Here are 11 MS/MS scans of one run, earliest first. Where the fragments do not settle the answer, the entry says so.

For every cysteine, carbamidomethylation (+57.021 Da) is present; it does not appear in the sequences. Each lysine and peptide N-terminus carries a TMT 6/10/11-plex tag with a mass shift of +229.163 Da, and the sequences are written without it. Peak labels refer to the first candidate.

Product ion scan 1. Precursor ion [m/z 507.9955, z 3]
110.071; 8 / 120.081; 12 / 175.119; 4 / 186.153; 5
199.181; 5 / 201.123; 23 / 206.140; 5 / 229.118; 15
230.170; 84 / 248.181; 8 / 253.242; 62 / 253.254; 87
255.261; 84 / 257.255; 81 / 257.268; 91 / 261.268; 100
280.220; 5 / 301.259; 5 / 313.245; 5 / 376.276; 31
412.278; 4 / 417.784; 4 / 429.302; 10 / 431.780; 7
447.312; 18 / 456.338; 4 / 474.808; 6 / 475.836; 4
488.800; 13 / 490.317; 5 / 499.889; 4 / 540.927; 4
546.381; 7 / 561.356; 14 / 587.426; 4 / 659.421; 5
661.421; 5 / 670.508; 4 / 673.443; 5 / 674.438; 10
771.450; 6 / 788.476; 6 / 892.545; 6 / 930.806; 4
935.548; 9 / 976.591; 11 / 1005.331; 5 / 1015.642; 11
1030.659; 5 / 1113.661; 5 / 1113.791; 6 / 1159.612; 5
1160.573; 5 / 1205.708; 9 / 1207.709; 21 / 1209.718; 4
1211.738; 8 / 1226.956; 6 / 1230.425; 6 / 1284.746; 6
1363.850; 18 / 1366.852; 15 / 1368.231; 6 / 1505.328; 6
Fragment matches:
120.081,immonium F
230.170,intact tag
376.276,y(1)+
429.302,y(2)-H2O+
431.780,b(3)++
447.312,y(2)+
488.800,b(4)++
546.381,y(3)+
587.426,b(1)+
771.450,y(5)-NH3+
788.476,y(5)+
935.548,y(6)+
976.591,b(4)+
Possible sequences:
1. KFQNVAK: 90%
Mods: only the fixed ones

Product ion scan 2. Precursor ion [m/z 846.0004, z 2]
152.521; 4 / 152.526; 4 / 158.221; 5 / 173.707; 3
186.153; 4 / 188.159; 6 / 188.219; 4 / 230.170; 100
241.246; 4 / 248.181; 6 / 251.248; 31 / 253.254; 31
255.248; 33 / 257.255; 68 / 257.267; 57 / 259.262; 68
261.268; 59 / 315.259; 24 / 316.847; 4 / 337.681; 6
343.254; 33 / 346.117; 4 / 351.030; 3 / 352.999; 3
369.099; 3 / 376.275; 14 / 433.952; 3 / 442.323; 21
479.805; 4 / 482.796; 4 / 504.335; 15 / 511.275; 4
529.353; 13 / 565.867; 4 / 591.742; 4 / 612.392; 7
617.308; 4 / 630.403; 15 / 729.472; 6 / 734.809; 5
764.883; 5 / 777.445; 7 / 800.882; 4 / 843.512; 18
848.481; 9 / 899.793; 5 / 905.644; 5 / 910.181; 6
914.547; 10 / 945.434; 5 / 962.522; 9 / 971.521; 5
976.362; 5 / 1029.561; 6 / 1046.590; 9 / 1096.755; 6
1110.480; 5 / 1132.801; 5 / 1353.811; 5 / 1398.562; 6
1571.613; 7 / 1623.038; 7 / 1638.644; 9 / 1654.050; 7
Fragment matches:
230.170,intact tag
315.259,a(1)+
343.254,b(1)+
346.117,int. NAC
376.275,y(1)+
442.323,b(2)+
504.335,y(2)+
529.353,b(3)+
612.392,b(4)-H2O+
630.403,b(4)+
729.472,b(5)+
777.445,y(4)+
843.512,b(6)+
848.481,y(5)+
914.547,b(7)+
962.522,y(6)+
Possible sequences:
1. LVSTVNACIQK: 99%
Mods: only the fixed ones | Protein: Vitellogenin domain-containing protein (MGAL_10B068583, A0A8B6DJL7) | Species: Mytilus galloprovincialis

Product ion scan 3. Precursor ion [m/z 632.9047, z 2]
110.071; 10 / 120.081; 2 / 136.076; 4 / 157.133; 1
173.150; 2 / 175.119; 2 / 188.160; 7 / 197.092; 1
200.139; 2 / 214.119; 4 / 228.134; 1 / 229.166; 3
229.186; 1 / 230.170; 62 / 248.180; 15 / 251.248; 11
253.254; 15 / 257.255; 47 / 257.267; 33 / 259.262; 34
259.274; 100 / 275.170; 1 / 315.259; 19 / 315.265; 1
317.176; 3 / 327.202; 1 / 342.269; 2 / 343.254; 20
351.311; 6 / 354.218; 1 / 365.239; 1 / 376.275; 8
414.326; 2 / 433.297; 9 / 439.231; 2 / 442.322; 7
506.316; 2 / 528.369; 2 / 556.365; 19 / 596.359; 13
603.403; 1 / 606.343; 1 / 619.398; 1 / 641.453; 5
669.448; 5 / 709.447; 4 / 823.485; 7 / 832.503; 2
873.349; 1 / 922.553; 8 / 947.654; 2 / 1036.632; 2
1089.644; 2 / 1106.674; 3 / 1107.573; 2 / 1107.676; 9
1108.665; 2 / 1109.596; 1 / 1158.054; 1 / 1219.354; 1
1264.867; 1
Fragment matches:
136.076,immonium Y
230.170,intact tag
315.259,a(1)+
327.202,int. VNI
343.254,b(1)+
376.275,y(1)+
414.326,a(2)+
433.297,y(2)+
442.322,b(2)+
528.369,a(3)+
556.365,b(3)+
596.359,y(3)+
641.453,a(4)+
669.448,b(4)+
709.447,y(4)+
823.485,y(5)+
922.553,y(6)+
Possible sequences:
1. IVNIYGK: 99%
Mods: only the fixed ones | Protein: Uncharacterized protein (MGAL_10B083541, A0A8B6H0J3) | Species: Mytilus galloprovincialis

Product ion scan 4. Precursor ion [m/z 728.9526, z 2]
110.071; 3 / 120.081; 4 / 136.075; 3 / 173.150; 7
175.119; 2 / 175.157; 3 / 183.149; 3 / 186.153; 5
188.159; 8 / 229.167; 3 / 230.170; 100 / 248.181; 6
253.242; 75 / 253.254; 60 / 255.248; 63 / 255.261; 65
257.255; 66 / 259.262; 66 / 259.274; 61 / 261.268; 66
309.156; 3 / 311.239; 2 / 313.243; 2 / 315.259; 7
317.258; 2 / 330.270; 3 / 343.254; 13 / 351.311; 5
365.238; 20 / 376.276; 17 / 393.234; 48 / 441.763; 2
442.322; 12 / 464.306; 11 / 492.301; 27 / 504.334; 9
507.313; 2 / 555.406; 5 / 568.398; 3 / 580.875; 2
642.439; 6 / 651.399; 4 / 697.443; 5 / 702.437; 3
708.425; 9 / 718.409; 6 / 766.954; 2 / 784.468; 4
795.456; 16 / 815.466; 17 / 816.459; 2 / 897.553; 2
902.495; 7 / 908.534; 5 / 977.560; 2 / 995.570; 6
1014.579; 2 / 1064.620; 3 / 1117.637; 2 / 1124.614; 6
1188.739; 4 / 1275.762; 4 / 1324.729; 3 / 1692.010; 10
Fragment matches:
230.170,intact tag
315.259,a(1)+
343.254,b(1)+
376.276,y(1)+
442.322,b(2)+
507.313,y(2)+
555.406,b(3)+
642.439,b(4)+
718.409,y(4)+
815.466,y(5)+
902.495,y(6)+
Possible sequences:
1. IVISPPNMK: 90%
Mods: only the fixed ones | Protein: Uncharacterized protein (MGAL_10B007857, A0A8B6DKJ4) | Species: Mytilus galloprovincialis
Likely interfering peptide: YVPLKESISGFQK (3+), giving b(2)+ 492.301, y(2)+ 504.334, y(3)+ 651.399, b(4)+ 702.437, y(4)+ 708.425, y(5)+ 795.456, y(6)+ 908.534, y(7)+ 995.570, y(8)+ 1124.614, b(6)+ 1188.739, b(7)+ 1275.762, y(11)+ 1692.010

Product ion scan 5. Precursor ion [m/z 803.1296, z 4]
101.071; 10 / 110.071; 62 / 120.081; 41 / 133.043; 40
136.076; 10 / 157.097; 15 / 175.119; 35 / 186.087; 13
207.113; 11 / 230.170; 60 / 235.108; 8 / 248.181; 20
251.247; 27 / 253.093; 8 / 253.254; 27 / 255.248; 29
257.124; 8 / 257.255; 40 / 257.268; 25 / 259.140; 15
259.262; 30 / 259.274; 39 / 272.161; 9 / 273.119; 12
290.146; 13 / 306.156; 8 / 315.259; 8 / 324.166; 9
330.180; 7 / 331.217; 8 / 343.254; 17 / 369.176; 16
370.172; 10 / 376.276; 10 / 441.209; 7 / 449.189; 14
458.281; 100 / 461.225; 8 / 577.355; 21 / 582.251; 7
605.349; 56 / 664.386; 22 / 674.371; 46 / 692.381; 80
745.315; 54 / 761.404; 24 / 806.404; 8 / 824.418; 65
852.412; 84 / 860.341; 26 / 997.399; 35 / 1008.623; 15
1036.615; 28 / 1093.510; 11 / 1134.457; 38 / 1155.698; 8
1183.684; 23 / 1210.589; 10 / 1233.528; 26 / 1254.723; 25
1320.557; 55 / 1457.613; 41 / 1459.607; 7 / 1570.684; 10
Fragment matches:
101.071,immonium Q
110.071,immonium H
120.081,immonium F
133.043,immonium C(cam)
136.076,immonium Y
175.119,y(1)+
186.087,int. GQ
207.113,int. FS-CO
230.170,intact tag
235.108,int. FS
253.093,int. HD
257.124,int. GQA
272.161,int. AIS
273.119,y(2)-NH3+
290.146,y(2)+
306.156,int. HSV-H2O
315.259,a(1)+
324.166,int. HSV
343.254,b(1)+
370.172,int. PSGQ
441.209,int. PSGQA
458.281,b(2)+
461.225,int. HSVH
577.355,a(3)+
582.251,y(4)+
605.349,b(3)+
664.386,a(4)+
674.371,b(4)-H2O+
692.381,b(4)+
745.315,y(5)+
824.418,a(5)+
852.412,b(5)+
860.341,y(6)+
997.399,y(7)+
1093.510,b(8)+
1134.457,y(8)+
1233.528,y(9)+
1320.557,y(10)+
1457.613,y(11)+
Possible sequences:
1. IDFSCPSGQAISFIHSVHHDYYEDR: 99%
Mods: only the fixed ones | Protein: Dermatopontin (MGAL_10B003483, A0A8B6EBN9) | Species: Mytilus galloprovincialis

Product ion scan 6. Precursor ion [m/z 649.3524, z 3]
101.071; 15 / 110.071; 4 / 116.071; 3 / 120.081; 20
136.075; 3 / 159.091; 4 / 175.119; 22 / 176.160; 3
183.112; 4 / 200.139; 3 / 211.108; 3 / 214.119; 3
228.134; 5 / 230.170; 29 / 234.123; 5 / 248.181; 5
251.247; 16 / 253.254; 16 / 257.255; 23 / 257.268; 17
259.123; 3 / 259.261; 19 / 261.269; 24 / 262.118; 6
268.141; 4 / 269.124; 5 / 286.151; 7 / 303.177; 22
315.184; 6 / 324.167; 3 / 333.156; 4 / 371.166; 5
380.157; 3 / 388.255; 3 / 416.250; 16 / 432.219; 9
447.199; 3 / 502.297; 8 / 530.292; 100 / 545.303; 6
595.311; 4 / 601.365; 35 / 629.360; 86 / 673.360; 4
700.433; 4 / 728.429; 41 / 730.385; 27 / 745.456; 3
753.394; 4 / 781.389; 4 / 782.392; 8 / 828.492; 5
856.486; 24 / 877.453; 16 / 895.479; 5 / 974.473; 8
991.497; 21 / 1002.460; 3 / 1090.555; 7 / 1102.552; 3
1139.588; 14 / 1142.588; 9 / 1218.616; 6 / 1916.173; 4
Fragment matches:
101.071,immonium Q
120.081,immonium F
159.091,immonium W
175.119,y(1)+
200.139,int. VQ-CO
214.119,int. NV
228.134,int. VQ
230.170,intact tag
234.123,int. NF-CO
262.118,int. NF
286.151,y(2)-NH3+
303.177,y(2)+
333.156,int. FGQ
388.255,a(1)+
416.250,b(1)+
432.219,y(3)+
447.199,int. NFGQ
502.297,a(2)+
530.292,b(2)+
545.303,y(4)+
601.365,a(3)+
629.360,b(3)+
673.360,y(5)+
700.433,a(4)+
728.429,b(4)+
730.385,y(6)+
828.492,a(5)+
856.486,b(5)+
877.453,y(7)+
974.473,y(8)-NH3+
991.497,y(8)+
1090.555,y(9)+
1218.616,y(10)+
Possible sequences:
1. WNVVQVNFGQIEQR: 80%
2. WNVVQVNFGQLEQR: 20%

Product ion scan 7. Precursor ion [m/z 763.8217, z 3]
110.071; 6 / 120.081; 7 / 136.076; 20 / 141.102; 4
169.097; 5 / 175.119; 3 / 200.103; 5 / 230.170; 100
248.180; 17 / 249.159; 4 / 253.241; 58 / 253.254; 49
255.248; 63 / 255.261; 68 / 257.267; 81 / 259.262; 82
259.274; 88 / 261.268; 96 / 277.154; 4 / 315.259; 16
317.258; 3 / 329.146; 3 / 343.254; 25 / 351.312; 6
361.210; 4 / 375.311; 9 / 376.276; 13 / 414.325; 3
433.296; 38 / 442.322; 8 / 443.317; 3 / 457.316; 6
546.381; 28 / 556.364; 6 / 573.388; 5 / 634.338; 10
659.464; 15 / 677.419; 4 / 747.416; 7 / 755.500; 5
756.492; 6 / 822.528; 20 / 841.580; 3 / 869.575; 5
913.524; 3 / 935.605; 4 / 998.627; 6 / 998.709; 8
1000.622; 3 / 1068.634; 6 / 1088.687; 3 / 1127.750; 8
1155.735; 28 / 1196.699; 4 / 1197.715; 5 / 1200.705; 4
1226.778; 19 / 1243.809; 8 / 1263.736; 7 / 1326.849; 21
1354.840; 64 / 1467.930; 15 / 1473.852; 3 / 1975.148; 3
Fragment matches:
136.076,immonium Y
230.170,intact tag
315.259,a(1)+
329.146,int. EAQ
343.254,b(1)+
376.276,y(1)+
414.325,a(2)+
433.296,y(2)+
442.322,b(2)+
457.316,b(4)++
546.381,y(3)+
556.364,b(3)+
659.464,y(4)+
822.528,y(5)+
935.605,y(6)+
1226.778,b(7)+
1263.736,y(9)+
1326.849,a(8)+
1354.840,b(8)+
1467.930,b(9)+
Possible sequences:
1. LVNKIEAQIYLLGK: 99%
Mods: only the fixed ones | Protein: Elongation factor Tu, mitochondrial (MGAL_10B052720, A0A8B6EGY0) | Species: Mytilus galloprovincialis

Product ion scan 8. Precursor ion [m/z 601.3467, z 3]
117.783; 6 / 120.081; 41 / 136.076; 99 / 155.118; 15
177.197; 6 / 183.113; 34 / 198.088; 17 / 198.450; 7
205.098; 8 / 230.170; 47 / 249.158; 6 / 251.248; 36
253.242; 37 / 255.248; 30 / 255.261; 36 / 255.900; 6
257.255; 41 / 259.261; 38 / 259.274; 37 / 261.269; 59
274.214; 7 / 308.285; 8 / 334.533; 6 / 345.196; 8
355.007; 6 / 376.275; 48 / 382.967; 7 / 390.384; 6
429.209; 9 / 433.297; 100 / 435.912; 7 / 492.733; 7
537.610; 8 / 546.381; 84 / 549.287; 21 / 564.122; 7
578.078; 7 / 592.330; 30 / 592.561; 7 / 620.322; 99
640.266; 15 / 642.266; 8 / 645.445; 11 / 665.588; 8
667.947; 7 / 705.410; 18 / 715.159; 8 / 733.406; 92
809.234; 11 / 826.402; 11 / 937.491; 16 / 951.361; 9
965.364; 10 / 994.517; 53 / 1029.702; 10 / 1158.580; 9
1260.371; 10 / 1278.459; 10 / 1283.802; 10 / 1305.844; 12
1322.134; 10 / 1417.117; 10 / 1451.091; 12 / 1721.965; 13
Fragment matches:
120.081,immonium F
136.076,immonium Y
205.098,int. FG
230.170,intact tag
345.196,b(1)+
376.275,y(1)+
433.297,y(2)+
546.381,y(3)+
549.287,b(3)+
592.330,a(4)+
620.322,b(4)+
645.445,y(4)+
705.410,a(5)+
733.406,b(5)+
937.491,b(7)+
994.517,b(8)+
Possible sequences:
1. DFGALFGGYVIGK: 99%
Mods: only the fixed ones | Protein: OCIA domain-containing protein (MGAL_10B036504, A0A8B6FMU0) | Species: Mytilus galloprovincialis

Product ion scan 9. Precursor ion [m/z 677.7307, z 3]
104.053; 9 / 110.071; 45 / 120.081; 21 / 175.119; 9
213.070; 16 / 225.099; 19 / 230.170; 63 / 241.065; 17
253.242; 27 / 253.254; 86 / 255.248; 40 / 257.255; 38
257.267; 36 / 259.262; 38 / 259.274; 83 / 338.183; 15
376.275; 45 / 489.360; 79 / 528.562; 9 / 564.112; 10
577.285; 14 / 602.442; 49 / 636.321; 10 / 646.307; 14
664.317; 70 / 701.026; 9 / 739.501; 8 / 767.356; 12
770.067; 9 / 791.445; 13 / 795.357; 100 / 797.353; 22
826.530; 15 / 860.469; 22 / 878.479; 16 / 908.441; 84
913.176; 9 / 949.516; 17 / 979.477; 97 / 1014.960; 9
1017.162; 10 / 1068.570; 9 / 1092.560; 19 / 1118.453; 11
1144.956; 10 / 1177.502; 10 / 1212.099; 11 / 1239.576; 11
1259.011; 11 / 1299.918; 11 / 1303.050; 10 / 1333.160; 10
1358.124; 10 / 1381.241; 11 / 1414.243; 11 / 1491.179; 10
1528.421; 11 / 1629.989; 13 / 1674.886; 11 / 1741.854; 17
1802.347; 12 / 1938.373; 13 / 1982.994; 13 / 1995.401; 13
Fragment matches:
104.053,immonium M
110.071,immonium H
225.099,int. SH
230.170,intact tag
338.183,int. LSH
376.275,y(1)+
489.360,y(2)+
577.285,b(3)+
602.442,y(3)+
636.321,a(4)+
646.307,b(4)-H2O+
664.317,b(4)+
739.501,y(4)+
795.357,b(5)+
826.530,y(5)+
908.441,b(6)+
979.477,b(7)+
1092.560,b(8)+
Possible sequences:
1. MSESMLAILSHIIK: 99%
Mods: only the fixed ones | Protein: E3 ubiquitin-protein ligase HUWE1 (MGAL_10B058464, A0A8B6D2Q9) | Species: Mytilus galloprovincialis

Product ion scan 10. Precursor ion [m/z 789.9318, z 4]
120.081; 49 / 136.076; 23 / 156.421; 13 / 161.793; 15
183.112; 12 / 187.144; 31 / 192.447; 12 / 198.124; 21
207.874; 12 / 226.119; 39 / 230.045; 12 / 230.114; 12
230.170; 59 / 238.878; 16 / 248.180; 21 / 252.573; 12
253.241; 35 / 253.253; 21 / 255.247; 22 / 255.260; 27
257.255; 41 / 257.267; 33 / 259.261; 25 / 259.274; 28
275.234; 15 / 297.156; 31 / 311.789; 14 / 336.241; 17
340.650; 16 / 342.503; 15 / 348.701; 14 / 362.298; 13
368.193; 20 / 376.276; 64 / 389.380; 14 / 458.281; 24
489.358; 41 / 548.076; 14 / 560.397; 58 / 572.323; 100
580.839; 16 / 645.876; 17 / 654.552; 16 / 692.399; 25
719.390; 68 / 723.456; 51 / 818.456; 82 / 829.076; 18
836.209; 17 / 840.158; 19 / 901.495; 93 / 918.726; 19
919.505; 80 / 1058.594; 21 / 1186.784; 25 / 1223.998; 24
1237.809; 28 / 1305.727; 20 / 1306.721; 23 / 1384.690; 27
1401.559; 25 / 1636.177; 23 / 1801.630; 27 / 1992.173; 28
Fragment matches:
120.081,immonium F
136.076,immonium Y
198.124,int. PQ-CO
226.119,int. PQ
230.114,int. TQ
230.170,intact tag
297.156,int. PQA
368.193,int. PQAA
376.276,y(1)+
458.281,b(2)+
489.358,y(2)+
560.397,y(3)+
572.323,b(3)+
719.390,b(4)+
723.456,y(4)+
818.456,b(5)+
901.495,b(6)-H2O+
919.505,b(6)+
1305.727,y(11)+
1306.721,y(11)+ iso1
Possible sequences:
1. DLNFVTISSTLATQMPQAAGSAYALK: 90%
Mods: only the fixed ones | Protein: 2-oxoisovalerate dehydrogenase subunit alpha (MGAL_10B037925, A0A8B6FVV4) | Species: Mytilus galloprovincialis

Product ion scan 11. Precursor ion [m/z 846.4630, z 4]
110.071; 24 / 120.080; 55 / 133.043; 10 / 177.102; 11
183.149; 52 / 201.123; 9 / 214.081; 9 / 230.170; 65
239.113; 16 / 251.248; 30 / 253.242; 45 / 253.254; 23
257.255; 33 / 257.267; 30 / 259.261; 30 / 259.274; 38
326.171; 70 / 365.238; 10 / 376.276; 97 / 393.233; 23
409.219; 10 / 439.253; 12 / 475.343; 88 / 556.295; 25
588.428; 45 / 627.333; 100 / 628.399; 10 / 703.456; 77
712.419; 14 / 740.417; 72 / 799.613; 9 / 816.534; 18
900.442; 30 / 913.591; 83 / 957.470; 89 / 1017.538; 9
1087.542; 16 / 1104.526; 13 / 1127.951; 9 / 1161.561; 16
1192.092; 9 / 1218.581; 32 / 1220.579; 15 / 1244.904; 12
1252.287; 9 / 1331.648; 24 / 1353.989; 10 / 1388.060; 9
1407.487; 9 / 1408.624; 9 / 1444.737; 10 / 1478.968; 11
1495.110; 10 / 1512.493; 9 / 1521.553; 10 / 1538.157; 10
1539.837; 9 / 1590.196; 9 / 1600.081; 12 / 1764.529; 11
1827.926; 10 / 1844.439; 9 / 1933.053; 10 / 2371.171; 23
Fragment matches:
110.071,immonium H
120.080,immonium F
133.043,immonium C(cam)
201.123,int. LS
230.170,intact tag
239.113,int. TH
326.171,int. PLD
365.238,a(1)+
376.276,y(1)+
393.233,b(1)+
409.219,int. GITH
439.253,int. PLDL
475.343,y(2)+
556.295,b(2)+
588.428,y(3)+
627.333,b(3)+
703.456,y(4)+
712.419,a(4)+
740.417,b(4)+
816.534,y(5)+
900.442,b(5)+
913.591,y(6)+
957.470,b(6)+
1104.526,b(7)+
1161.561,b(8)+
1218.581,b(9)+
1444.737,b(11)+
2371.171,b(20)+
Possible sequences:
1. YYALCGFGGLLSCGITHTAVVPLDLVK: 99%
Mods: only the fixed ones | Protein: Solute carrier family 25 (Mitochondrial phosphate transporter), member 3 (MGAL_10B006256, A0A8B6FIW7) | Species: Mytilus galloprovincialis

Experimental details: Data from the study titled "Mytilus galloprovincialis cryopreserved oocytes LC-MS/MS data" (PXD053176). This one is from Mytilus galloprovincialis. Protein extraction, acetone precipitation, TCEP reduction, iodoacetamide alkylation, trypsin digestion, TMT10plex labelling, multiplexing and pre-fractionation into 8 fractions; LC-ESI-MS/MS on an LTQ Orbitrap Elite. Sample details: material: oocytes; multiplexed conditions: seawater control, DMSO 1.5 M, ethylene glycol 1.5 M, each cryoprotectant with flash freezing or monitored slow freezing; fraction: 8. The protease here was trypsin. Spectrometer: LTQ Orbitrap Elite.